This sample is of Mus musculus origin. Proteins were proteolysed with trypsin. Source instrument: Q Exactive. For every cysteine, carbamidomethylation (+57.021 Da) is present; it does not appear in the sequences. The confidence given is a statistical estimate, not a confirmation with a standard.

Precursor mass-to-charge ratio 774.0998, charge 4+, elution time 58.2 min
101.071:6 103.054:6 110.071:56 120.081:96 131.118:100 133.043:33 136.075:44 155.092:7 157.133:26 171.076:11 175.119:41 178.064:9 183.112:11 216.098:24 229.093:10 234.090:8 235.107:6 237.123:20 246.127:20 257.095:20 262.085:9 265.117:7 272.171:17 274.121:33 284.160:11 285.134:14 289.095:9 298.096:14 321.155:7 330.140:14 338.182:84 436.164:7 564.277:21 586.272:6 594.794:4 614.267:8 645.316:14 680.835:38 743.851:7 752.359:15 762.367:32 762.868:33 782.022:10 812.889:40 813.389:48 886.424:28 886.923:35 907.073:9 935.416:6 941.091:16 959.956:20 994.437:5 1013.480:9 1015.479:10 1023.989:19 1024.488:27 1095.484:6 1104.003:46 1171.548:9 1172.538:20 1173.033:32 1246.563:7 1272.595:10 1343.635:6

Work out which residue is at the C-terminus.
Arginine (R).

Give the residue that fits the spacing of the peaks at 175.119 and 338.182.
The distance between the peaks is 163.063, which fits the residue mass of tyrosine (Y), 163.063.

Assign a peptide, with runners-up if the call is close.
LCTNNFHCQFFTYATSAFYRPEYR
Probability: 99%

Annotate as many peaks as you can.
101.07	imm Q
110.07	imm H
120.08	imm F
133.04	imm C(cam)
136.08	imm Y
175.12	y1
216.10	internal TN
229.09	internal NN
234.09	internal CT-CO
235.11	internal YA
237.12	internal TY-CO
246.13	a2
262.09	internal CT
265.12	internal TY
274.12	b2
285.13	internal FH
289.10	internal CQ
298.10	internal HC
321.16	y2-NH3
330.14	internal TNN
338.18	y2
436.16	internal CQF
564.28	y4
594.79	y9++
645.32	y10++
680.84	y11++
762.37	y12++
762.87	y12++ M+1
782.02	y18+++
812.89	y13++
813.39	y13++ M+1
886.42	y14++
886.92	y14++ M+1
907.07	y21+++
959.96	y15++
1013.48	y7-NH3
1015.48	y16-NH3++
1023.99	y16++
1024.49	y16++ M+1
1095.48	y17-NH3++
1104.00	y17++
1171.55	y9-NH3
1172.54	y18++
1173.03	y18++ M+1
1272.60	y10-NH3
1343.64	y11-NH3

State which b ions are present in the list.
b2.

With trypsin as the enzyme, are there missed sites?
Zero.